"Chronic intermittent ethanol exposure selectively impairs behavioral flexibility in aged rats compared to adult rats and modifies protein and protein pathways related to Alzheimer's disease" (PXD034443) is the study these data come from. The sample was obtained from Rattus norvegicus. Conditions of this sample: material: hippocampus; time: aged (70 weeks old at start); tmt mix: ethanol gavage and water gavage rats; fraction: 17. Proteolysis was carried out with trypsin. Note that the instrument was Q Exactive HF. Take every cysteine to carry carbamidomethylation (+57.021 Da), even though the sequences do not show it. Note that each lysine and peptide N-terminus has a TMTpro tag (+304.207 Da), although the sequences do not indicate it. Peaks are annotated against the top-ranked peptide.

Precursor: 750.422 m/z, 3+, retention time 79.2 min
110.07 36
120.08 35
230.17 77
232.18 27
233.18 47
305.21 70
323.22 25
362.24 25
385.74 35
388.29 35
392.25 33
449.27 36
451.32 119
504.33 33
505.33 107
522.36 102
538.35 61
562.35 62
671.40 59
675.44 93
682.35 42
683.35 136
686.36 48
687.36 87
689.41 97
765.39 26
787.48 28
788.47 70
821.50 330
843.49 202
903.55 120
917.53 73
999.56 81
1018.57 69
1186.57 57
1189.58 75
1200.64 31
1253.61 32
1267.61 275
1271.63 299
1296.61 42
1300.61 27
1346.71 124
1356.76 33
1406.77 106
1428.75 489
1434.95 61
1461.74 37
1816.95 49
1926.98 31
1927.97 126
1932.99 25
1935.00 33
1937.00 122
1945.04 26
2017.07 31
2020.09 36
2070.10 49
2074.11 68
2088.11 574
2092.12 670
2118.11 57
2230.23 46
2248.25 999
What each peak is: 451.32 [y1], 538.35 [y2], 821.50 [y5], 1346.71 [y10], 1461.74 [y11], 362.24 [b1], 449.27 [b2], 562.35 [b3], 675.44 [b4], 903.55 [b6], 1428.75 [b11], 305.21 [tag ion]
Sequence: GSLLIDSSTIDPSVSK and a sodium ion in place of a proton (+21.982 Da), position not fixed by the fragments (0.90)
From protein: 3-hydroxyisobutyrate dehydrogenase, mitochondrial (Hibadh, P29266) | Protein positions: 125-140 | Protein's organism: Rattus norvegicus | Neutral mass: 2248.244 Da